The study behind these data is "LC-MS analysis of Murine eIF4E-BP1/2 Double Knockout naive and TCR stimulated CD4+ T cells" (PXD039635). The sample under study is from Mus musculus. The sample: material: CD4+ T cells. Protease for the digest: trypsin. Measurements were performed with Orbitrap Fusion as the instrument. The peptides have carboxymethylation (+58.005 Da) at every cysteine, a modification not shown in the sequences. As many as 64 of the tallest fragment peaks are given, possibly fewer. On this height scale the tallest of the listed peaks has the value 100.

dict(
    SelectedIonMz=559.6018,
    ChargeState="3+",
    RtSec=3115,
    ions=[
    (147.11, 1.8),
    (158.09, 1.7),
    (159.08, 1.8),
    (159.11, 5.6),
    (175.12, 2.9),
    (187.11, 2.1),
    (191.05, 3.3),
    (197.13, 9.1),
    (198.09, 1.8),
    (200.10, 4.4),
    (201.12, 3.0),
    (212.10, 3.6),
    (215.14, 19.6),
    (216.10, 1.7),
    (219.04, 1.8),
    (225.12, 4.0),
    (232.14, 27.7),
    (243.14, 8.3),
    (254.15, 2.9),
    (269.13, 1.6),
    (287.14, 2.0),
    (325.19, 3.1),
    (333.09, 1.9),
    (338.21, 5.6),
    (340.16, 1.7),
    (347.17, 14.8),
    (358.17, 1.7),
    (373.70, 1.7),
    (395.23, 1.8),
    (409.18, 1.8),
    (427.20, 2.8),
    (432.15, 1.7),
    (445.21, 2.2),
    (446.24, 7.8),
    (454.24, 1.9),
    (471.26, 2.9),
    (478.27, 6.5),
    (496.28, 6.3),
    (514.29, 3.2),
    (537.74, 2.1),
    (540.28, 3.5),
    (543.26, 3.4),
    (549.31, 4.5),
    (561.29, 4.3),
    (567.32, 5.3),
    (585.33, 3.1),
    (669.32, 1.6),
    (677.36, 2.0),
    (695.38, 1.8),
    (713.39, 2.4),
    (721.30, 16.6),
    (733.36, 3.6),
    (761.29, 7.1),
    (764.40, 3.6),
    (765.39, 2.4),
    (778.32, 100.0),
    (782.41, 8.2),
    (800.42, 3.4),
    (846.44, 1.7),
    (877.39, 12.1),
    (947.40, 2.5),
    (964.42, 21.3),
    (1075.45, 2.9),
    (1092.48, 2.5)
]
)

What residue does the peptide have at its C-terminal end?
Arginine, symbol R.

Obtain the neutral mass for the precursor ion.
Computed: 1675.784 Da. Method: (m/z − 1.00728) × 3.

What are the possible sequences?
EILGTAQSVGCNVDGR [firm]

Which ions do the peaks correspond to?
[(778.32, "y7"), (232.14, "y2"), (964.42, "y9"), (215.14, "a2"), (721.30, "y6"), (347.17, "y3"), (877.39, "y8"), (243.14, "b2"), (782.41, "b8-H2O"), (446.24, "y4"), (761.29, "y7-NH3"), (496.28, "b5-H2O"), (338.21, "b3-H2O"), (159.11, "internal-SV-CO"), (567.32, "b6-H2O"), (200.10, "internal-AQ"), (225.12, "b2-H2O"), (543.26, "y5-NH3"), (800.42, "b8"), (191.05, "internal-GC-CO"), (514.29, "b5"), (585.33, "b6"), (1075.45, "y10-NH3"), (175.12, "y1"), (947.40, "y9-NH3"), (1092.48, "y10"), (713.39, "b7"), (537.74, "y10-H2O++"), (187.11, "internal-SV"), (287.14, "internal-AQS"), (333.09, "internal-GCN"), (159.08, "internal-GT"), (198.09, "internal-QS-H2O"), (219.04, "internal-GC"), (695.38, "b7-H2O"), (395.23, "b4-H2O"), (158.09, "y1-NH3"), (216.10, "internal-QS"), (358.17, "internal-GTAQ"), (432.15, "internal-VGCN"), (269.13, "internal-AQS-H2O")]

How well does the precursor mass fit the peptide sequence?
The calculated value is m/z 559.6018, and the resulting error is 0.0 ppm.

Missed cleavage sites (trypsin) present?
None.

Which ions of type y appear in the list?
y1, y2, y3, y4, y6, y7, y8, y9 and y10.